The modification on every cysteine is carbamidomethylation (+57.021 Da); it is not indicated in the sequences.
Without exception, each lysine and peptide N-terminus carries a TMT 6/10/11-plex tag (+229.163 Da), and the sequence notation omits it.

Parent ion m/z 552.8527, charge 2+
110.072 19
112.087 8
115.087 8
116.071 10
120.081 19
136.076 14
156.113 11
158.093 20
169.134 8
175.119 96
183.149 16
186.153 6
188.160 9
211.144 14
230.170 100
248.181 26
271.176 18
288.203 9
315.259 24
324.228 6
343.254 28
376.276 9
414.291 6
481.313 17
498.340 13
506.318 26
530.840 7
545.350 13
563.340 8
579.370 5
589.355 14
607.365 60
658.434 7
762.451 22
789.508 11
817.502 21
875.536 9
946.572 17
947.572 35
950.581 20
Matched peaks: 112.087 = Imm-R-NH3; 136.076 = Imm-Y; 158.093 = y1-NH3+; 175.119 = y1+; 183.149 = PI-CO internal; 211.144 = PI internal; 230.170 = intact tag; 271.176 = y2-NH3+; 288.203 = y2+; 315.259 = a1+; 324.228 = PIL internal; 343.254 = b1+; 481.313 = y4-NH3+; 498.340 = y4+; 506.318 = b2+; 579.370 = a3+; 589.355 = b3-H2O+; 607.365 = b3+; 762.451 = y6+; 789.508 = a5+; 817.502 = b5+
Peptide: IYTPILR [secure, 99%]
Intensity explained: 69%
Cleavages seen: 5 of 6
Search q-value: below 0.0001
Stretches of unproven order: P4-I5

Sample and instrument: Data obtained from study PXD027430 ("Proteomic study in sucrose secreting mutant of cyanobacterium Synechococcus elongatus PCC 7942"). The sample was obtained from Synechococcus elongatus PCC 7942 = FACHB-805. Protein pellets digested with trypsin in ammonium bicarbonate/trifluoroethanol after TCEP/iodoacetamide; C18 StageTip cleanup; TMT labelling, pooled, SepPak cleanup; nanoLC C18 125 min gradient; Q Exactive HF-X, top-10 HCD. Recorded for this sample: strain: PCC 7942. For digestion, trypsin was used.